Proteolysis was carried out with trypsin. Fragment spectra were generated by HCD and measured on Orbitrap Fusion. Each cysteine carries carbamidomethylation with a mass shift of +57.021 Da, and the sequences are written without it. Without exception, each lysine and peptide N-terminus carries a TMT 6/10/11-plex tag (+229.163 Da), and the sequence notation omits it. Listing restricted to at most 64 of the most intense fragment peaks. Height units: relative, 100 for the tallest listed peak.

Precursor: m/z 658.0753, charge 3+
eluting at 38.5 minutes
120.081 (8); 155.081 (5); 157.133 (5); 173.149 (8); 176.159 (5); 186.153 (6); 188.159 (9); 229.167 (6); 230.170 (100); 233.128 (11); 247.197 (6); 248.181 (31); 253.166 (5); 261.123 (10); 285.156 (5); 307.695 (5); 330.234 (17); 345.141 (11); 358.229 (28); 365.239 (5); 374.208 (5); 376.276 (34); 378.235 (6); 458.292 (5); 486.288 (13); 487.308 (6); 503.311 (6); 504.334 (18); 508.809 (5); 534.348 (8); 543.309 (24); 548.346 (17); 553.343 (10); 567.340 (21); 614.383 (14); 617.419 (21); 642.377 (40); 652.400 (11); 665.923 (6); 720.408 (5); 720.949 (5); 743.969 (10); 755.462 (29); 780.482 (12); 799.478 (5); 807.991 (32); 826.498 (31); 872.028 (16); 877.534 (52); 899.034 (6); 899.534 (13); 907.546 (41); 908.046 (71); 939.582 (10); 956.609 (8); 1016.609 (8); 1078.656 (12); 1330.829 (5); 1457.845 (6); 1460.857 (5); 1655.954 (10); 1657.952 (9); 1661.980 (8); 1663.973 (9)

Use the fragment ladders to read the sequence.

Since the precursor at m/z 658.0753 has charge 3+, its neutral mass is 1971.204 Da.

y series (read from the C-terminus; start 19.018, water plus a proton):
y1 376.276: +357.258 = K(+229.16)
y2 504.334: +128.058 = Q
y3 617.419: +113.085 = L/I
y4 780.482: +163.063 = Y
y5 877.534: +97.052 = P
Gap between the last y ion and the whole peptide (MH+): 1094.68 = a stretch that the mass alone does not identify

b-ion series, N-terminus onward, starting at 1.007 (a proton):
b1 358.229: +357.222 = Q with the terminal +229.16
b2 486.288: +128.059 = Q
b3 543.309: +57.021 = G
b4 642.377: +99.068 = V
b5 755.462: +113.085 = L/I
b6 826.498: +71.036 = A
b7 939.582: +113.084 = L/I

Between the cleavages of b 939.582 and y 877.534, by the precursor mass: 156.10 = R

The spectrum is assigned to QQGVLALRPYLQK, calculated mass 1971.204 Da. The ladders do not distinguish L from I.

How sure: 99%
Fragment assignments: tag ion = 230.170; y5 = 877.534; b4 = 642.377; y1 = 376.276; y12^2 = 807.991; b6 = 826.498; b5 = 755.462; b1 = 358.229; b3 = 543.309; y3 = 617.419; y2 = 504.334; b8^2 = 548.346; a1 = 330.234; a4 = 614.383; b2 = 486.288; b8-NH3 = 1078.656; y4 = 780.482; internal PY-CO = 233.128; parent-NH3^3 = 652.400; b7 = 939.582; y11^2 = 743.969; internal PY = 261.123; y6-NH3 = 1016.609; y9^2 = 665.923; y2-NH3 = 487.308; y6-NH3^2 = 508.809; internal PYL = 374.208; a2 = 458.292; internal QGV = 285.156; y12-NH3^2 = 799.478